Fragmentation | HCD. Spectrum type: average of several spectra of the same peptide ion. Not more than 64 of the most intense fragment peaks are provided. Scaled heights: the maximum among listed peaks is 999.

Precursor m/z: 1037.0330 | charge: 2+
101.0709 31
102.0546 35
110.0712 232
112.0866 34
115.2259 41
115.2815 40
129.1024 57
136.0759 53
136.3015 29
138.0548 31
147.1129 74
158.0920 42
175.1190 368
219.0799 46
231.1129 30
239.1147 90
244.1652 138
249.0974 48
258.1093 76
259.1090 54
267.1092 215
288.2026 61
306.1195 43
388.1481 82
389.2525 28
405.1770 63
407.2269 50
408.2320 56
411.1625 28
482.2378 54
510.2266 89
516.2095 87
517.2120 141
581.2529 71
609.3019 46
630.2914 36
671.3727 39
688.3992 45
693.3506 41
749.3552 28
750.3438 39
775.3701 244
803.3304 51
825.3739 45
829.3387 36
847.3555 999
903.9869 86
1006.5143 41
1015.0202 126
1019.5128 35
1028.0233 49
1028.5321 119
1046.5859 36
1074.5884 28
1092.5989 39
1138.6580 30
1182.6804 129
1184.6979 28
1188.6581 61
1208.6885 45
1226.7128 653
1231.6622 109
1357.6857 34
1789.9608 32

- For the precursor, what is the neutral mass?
  The calculation (m/z − 1.00728) × 2 returns 2072.051 Da.

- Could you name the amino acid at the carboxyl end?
  R = arginine.

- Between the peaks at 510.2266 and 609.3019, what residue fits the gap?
  The two peaks differ by 99.0753; this matches valine (V), residue mass 99.0684.

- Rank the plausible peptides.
  HESGVVTDPQTVLPTTTLR and a sodium ion in place of a proton (+21.982 Da), position not fixed by the fragments (prob. 0.99)

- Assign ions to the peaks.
  b8 = 847.3555 | y11 = 1226.7128 | y1 = 175.1190 | imm. H = 110.0712 | b2 = 267.1092 | precursor-NH3++ = 1028.5321 | a2 = 239.1147 | b5 = 510.2266 | y17++ = 903.9869 | y2 = 288.2026 | a5 = 482.2378 | precursor-H2O++ = 1028.0233 | b2-H2O = 249.0974 | b6 = 609.3019 | y6 = 688.3992 | y11-H2O = 1208.6885 | y1-NH3 = 158.0920 | y6-NH3 = 671.3727 | b8-H2O = 829.3387 | imm. E = 102.0546 | imm. R-NH3 = 112.0866 | imm. Q = 101.0709 | y3 = 389.2525 | b4 = 411.1625

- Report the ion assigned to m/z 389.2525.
  m/z 389.2525 corresponds to y3, i.e. the last 3 residues (TLR), charge 1+.

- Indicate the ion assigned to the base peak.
  For m/z 847.3555, the assignment is b8: the first 8 residues (HESGVVTD), charge 1+.